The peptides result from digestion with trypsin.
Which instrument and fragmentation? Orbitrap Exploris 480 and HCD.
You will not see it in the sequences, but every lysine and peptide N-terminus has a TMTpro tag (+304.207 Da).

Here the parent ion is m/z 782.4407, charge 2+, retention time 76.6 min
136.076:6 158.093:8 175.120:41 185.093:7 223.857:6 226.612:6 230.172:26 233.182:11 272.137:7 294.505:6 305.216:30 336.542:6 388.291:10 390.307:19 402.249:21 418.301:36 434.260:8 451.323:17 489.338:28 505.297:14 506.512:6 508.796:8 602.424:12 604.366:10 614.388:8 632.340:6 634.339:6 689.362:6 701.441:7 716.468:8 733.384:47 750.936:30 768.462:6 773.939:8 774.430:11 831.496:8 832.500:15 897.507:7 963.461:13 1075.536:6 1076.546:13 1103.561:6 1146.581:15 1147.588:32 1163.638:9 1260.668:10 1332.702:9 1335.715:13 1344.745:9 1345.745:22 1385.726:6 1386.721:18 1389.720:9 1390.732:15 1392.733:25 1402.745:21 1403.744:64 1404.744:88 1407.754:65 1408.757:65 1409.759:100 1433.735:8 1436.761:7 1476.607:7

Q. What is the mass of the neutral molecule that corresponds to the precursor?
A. 1562.867 Da; that is (m/z − 1.00728) times 2.

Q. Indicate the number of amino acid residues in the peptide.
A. It has 11 residues.

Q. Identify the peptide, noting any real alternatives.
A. IALNDTTEINR
Posterior probability: 99%
Next best: none

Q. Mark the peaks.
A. {"175.120": "y1", "402.249": "y3", "632.340": "y5", "733.384": "y6", "1075.536": "y9", "1146.581": "y10", "418.301": "b1", "489.338": "b2", "602.424": "b3", "716.468": "b4", "831.496": "b5", "158.093": "y1-NH3", "272.137": "y2-NH3", "390.307": "a1", "305.216": "tag ion"}

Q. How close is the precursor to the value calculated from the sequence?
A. Error +5.1 ppm vs. calculated m/z 782.4367.